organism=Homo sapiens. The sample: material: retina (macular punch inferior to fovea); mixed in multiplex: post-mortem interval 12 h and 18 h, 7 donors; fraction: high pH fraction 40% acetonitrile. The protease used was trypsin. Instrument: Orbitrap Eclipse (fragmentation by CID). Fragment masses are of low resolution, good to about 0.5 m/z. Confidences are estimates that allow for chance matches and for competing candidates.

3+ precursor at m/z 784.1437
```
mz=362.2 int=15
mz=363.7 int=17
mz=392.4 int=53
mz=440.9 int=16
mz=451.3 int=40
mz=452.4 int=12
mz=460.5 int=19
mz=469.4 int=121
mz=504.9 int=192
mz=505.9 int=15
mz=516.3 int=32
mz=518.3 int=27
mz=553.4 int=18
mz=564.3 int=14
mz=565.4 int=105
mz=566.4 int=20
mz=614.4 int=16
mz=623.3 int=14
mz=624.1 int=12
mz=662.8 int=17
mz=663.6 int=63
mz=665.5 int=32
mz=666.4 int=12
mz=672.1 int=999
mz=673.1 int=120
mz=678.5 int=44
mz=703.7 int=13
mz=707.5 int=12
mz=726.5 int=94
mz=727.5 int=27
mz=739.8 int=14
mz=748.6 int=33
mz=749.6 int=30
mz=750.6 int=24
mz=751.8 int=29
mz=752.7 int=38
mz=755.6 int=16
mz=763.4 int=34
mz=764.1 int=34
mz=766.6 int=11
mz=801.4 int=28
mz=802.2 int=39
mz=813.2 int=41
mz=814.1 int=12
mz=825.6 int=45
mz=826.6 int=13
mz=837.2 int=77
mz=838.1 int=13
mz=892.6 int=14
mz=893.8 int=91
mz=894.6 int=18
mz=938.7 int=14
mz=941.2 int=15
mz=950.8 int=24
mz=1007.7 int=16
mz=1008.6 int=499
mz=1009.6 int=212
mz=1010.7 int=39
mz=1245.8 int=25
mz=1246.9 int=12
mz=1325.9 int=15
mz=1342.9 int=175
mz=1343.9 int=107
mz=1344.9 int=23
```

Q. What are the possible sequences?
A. [+304.2071]-GPGPLGPGAPPPLLFLNK[+304.2071]
Conf.: secure, 99%

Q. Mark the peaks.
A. 451.3 is y1 | 452.4 is y1 M+1 | 469.4 is b8 2+ | 504.9 is b9 2+ | 516.3 is b3 | 565.4 is y2 | 566.4 is y2 M+1 | 672.1 is y9 2+ | 678.5 is y3 | 726.5 is b5 | 727.5 is b5 M+1 | 813.2 is y13 2+ | 825.6 is y4 | 826.6 is y4 M+1 | 837.2 is b15 2+ | 893.8 is b16 2+ | 950.8 is b17 2+ | 1008.6 is b9 | 1009.6 is b9 M+1 | 1245.8 is y8 | 1246.9 is y8 M+1 | 1342.9 is y9 | 1343.9 is y9 M+1

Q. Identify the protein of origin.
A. Reticulon-1 (RTN1, Q16799), residues 569 to 586.

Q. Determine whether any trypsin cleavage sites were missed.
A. Missed sites: 0.

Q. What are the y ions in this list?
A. y1, y2, y3, y4, y8, y9 and y13.

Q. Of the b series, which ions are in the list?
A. b3, b5, b8, b9, b15, b16 and b17.